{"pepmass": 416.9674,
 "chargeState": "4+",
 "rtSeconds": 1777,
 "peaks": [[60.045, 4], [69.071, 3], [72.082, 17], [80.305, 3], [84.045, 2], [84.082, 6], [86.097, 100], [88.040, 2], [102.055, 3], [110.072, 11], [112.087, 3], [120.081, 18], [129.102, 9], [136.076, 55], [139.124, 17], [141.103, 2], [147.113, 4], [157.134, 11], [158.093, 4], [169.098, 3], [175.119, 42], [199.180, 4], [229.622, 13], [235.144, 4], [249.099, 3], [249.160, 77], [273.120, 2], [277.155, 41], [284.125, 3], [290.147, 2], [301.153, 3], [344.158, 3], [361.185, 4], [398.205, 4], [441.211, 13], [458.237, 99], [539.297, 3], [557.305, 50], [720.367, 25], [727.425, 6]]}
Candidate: RTASSWLSAFVPADR at M+1
Reliability: 0.85
Could also be: n/a
Molecular formula: C74H114N22O22; Precursor neutral mass: 1663.840 Da (M+1 peak); Residues the ladder does not order: R1-F10
Ions assigned: [(60.045, "immonium S"), (72.082, "immonium V"), (86.097, "immonium L/I"), (88.040, "immonium D"), (112.087, "immonium R-NH3"), (120.081, "immonium F"), (141.103, "int PA-CO"), (158.093, "y1-NH3"), (169.098, "int PA"), (175.119, "y1"), (229.622, "y4++"), (273.120, "y2-NH3"), (284.125, "int PAD"), (290.147, "y2"), (344.158, "y3-NH3"), (361.185, "y3"), (441.211, "y4-NH3"), (458.237, "y4"), (539.297, "y5-H2O"), (557.305, "y5")]

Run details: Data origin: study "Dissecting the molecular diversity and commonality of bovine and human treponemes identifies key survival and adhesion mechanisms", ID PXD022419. Sample details: organism: Treponema phagedenis; material: cell pellet. Proteins were proteolysed with trypsin. Acquired on Q Exactive.